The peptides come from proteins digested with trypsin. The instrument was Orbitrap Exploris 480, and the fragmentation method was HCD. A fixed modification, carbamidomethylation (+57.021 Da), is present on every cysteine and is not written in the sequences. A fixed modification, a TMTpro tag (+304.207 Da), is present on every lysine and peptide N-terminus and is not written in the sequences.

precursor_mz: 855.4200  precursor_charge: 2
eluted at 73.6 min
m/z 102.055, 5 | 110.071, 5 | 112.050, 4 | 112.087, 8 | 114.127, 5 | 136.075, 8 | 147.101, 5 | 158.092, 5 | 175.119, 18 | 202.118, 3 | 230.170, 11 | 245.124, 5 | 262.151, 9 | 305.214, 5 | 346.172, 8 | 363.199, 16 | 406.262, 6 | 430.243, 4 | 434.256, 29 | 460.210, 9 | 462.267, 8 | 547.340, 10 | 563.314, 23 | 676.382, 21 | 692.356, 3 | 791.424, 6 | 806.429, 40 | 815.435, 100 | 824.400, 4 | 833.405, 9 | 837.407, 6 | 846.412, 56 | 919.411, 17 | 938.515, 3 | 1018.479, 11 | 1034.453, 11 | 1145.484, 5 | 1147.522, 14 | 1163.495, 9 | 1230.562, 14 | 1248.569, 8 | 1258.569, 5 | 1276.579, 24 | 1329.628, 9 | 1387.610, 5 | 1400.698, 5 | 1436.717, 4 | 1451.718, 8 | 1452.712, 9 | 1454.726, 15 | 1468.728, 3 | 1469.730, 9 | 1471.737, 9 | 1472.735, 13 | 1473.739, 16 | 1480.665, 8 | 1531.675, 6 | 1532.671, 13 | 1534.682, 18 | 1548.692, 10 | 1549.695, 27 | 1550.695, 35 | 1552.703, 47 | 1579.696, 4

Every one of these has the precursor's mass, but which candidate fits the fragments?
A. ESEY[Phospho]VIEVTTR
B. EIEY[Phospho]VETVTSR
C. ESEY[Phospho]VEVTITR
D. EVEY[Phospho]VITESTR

EIEY[Phospho]VETVTSR, listed as B. Looking at matched b and y ions, we get 3 for A, 17 for B, 3 for C and 4 for D.

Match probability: 0.99
Peak annotations:
Imm-E: 102.055
Imm-R-NH3: 112.087
Imm-Y: 136.075
y1-NH3: 158.092
y1: 175.119
y2-NH3: 245.124
y2: 262.151
cleaved tag: 305.214
y3-NH3: 346.172
y3: 363.199
a1: 406.262
b1: 434.256
y4: 462.267
b2: 547.340
y5: 563.314
b3: 676.382
y6: 692.356
y7: 791.424
p-H3PO4++: 806.429
p-H2O++: 846.412
b4: 919.411
b5: 1018.479
y8: 1034.453
y9-H2O: 1145.484
b6: 1147.522
y9: 1163.495
b7-H2O: 1230.562
b7: 1248.569
y10-H2O: 1258.569
y10: 1276.579
b8-H2O: 1329.628